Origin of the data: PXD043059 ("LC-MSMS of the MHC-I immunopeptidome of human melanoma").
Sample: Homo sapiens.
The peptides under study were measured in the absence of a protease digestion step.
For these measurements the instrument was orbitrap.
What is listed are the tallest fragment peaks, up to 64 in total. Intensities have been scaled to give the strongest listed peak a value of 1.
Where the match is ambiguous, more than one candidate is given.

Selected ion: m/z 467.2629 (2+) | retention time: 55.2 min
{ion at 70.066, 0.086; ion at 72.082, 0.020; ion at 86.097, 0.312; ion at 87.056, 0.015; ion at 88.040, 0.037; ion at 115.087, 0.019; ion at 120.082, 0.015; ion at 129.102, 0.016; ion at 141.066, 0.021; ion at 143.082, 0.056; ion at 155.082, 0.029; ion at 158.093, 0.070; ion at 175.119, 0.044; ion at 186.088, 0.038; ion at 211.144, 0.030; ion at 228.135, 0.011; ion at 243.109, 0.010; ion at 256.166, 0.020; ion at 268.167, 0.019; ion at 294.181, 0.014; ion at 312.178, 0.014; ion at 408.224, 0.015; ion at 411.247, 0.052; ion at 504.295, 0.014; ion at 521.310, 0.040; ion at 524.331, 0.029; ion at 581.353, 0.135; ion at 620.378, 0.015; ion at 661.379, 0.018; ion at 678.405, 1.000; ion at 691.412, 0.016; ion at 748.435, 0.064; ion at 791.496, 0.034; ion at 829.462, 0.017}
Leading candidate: NAGAVLNFK
Reliability: 99%
PTMs: none
Chemical formula: C42H68N12O12
Precursor error: +3.5 ppm
Matched intensity: 29%
Bond coverage: 6 of 8
Protein's organism: Homo sapiens
Precursor neutral mass: 932.511 Da
Order taken from the database: N1-A2, F8-K9
Fragment ions: y2 at 294.18 | y3 at 408.22 | y4 at 521.31 | y5 at 620.38 | y6 at 691.41 | y7 at 748.44 | b2 at 186.09 | b3 at 243.11 | y1-H2O at 129.10 | a1 at 87.06 | a2 at 158.09 | internal GAV at 228.14 | Imm-V at 72.08 | Imm-L/I at 86.10 | Imm-F at 120.08